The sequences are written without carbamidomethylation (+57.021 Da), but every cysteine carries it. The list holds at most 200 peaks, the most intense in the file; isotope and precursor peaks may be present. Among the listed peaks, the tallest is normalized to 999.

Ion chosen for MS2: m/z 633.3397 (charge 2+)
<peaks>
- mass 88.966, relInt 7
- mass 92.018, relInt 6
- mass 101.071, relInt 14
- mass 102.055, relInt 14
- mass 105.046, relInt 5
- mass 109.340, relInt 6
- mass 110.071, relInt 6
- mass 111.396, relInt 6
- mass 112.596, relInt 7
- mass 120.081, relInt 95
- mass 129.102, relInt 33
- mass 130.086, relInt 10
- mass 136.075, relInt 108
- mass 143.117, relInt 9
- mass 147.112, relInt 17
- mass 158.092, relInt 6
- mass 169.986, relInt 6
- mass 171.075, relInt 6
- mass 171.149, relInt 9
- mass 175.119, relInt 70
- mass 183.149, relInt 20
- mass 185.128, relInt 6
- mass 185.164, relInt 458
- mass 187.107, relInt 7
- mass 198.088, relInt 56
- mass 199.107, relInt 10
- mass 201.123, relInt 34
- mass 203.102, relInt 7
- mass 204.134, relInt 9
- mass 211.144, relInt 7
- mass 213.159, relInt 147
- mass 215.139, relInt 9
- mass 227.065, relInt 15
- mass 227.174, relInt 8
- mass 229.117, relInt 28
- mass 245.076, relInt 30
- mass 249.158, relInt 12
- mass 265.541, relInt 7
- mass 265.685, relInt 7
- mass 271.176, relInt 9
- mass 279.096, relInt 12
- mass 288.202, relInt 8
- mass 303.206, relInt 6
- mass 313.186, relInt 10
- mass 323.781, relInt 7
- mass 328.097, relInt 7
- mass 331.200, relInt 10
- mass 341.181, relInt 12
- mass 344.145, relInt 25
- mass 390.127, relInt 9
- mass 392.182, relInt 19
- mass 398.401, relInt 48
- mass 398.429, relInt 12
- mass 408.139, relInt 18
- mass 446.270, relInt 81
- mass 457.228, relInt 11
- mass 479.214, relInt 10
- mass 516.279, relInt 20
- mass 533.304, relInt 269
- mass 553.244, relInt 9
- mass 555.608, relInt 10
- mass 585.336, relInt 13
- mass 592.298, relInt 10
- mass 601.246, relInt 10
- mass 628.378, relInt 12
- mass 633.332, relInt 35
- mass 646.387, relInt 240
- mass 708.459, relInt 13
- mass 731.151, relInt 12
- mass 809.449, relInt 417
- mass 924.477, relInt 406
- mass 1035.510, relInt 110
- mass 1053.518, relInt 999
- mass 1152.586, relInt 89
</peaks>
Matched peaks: 175.119 = y1, 288.202 = y2, 446.270 = y4, 533.304 = y5, 646.387 = y6, 809.449 = y7, 924.477 = y8, 1053.518 = y9, 1152.586 = y10, 213.159 = b2, 457.228 = b4, 158.092 = y1-NH3, 271.176 = y2-NH3, 516.279 = y5-NH3, 628.378 = y6-H2O, 1035.510 = y9-H2O, 185.164 = a2, 201.123 = int LS, 215.139 = int TI, 227.065 = int ED-H2O, 229.117 = int VE, 245.076 = int ED, 279.096 = int DY, 344.145 = int VED, 390.127 = int EDY-H2O, 392.182 = int DYL, 408.139 = int EDY, 479.214 = int DYLS, 102.055 = imm. E, 136.075 = imm. Y
Call: LVEDYLSGTIR - 99%
Mods: none
Molecular formula: C56H92N14O19
Calculated monoisotopic mass: 1264.6663 Da
Error: -1.2 ppm
Explained intensity: 86%
Cleavages seen: 9 of 10
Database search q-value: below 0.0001
Organism: Schistosoma mansoni
Neutral mass: 1264.665 Da

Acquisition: Species: Schistosoma mansoni. Experimental condition: material: esophageal fragment of adult worm; time: adult, 45 days after mouse infection. Digested with trypsin. The data come from Q Exactive HF.